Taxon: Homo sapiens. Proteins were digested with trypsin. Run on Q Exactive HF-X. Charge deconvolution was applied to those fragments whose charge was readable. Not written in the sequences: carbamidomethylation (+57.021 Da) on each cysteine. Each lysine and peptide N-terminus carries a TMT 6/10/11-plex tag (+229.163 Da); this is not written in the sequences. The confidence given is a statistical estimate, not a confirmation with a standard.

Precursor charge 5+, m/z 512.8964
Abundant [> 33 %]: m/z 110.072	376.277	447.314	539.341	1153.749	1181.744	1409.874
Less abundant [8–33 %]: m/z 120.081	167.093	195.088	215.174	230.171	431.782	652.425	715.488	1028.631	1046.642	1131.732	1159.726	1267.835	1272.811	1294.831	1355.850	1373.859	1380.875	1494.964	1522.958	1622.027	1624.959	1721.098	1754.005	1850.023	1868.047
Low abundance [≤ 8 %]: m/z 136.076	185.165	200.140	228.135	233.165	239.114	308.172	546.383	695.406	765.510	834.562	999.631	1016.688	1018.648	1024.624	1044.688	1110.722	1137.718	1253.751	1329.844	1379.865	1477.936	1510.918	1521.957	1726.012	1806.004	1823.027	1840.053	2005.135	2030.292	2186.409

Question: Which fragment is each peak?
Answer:
110.07: immonium H
120.08: immonium F
230.17: intact tag
239.11: int. TH
376.28: y(1)+
431.78: b(4)++
447.31: y(2)+
546.38: y(3)+
715.49: b(3)+
1018.65: a(6)+
1028.63: b(6)-H2O+
1046.64: b(6)+
1131.73: a(7)+
1159.73: b(7)+
1272.81: b(8)+
1355.85: b(9)-H2O+
1373.86: b(9)+
1510.92: b(10)+
1624.96: b(11)+
1726.01: a(12)+
1754.01: b(12)+
1840.05: a(13)+
1850.02: b(13)-H2O+
1868.05: b(13)+

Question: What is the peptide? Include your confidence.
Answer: {"AGKFPSLLTHNENM[+15.9949]VAK": "99%"}

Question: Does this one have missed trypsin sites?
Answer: 1 skipped, after K3.

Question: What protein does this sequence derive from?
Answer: Large ribosomal subunit protein uL1 (RPL10A, P62906), residues 131 to 147.